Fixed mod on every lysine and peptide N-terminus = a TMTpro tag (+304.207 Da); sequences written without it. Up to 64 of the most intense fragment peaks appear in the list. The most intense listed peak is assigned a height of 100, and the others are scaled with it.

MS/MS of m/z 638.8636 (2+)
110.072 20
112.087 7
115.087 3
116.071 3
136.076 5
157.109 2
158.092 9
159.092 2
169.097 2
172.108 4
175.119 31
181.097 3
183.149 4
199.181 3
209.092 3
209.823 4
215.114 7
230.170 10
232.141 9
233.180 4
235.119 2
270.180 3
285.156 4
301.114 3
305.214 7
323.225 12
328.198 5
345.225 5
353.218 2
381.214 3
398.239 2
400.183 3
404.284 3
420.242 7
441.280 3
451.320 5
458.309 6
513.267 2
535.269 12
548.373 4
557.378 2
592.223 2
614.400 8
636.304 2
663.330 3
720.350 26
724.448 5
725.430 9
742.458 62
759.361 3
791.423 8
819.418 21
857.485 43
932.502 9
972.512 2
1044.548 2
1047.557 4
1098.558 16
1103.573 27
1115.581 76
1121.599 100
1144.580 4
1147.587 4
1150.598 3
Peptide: DDQGVLLGR
Confidence: near certain, 99%
Mods: only the fixed ones; Chemical formula: C48[13C]7H94N14[15N]2O18; Calculated monoisotopic mass: 1275.7108 Da; Error: +1.5 ppm; Share of listed intensity explained: 47%; Backbone bonds with an ion: 8 of 8; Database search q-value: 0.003; From protein: Protein-glutamine gamma-glutamyltransferase 2 (TGM2, P21980); Location: 232-240
Peak assignments: 112.087 -> imm(R-NH3) | 157.109 -> y1-H2O | 158.092 -> y1-NH3 | 175.119 -> y1 | 215.114 -> y2-NH3 | 232.141 -> y2 | 270.180 -> internal GVL | 285.156 -> internal QGV | 301.114 -> internal DQG | 305.214 -> intact tag | 328.198 -> y3-NH3 | 345.225 -> y3 | 398.239 -> internal QGVL | 400.183 -> internal DQGV | 420.242 -> b1 | 441.280 -> y4-NH3 | 458.309 -> y4 | 535.269 -> b2 | 557.378 -> y5 | 614.400 -> y6 | 663.330 -> b3 | 720.350 -> b4 | 725.430 -> y7-NH3 | 742.458 -> y7 | 791.423 -> a5 | 819.418 -> b5 | 857.485 -> y8 | 932.502 -> b6

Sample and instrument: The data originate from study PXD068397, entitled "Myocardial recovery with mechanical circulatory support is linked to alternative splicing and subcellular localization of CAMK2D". The material is from Homo sapiens. Protein digestion was performed with trypsin. MS/MS acquired on Q Exactive HF-X. Where isotope peaks gave a fragment's charge, it was converted to its singly charged m/z.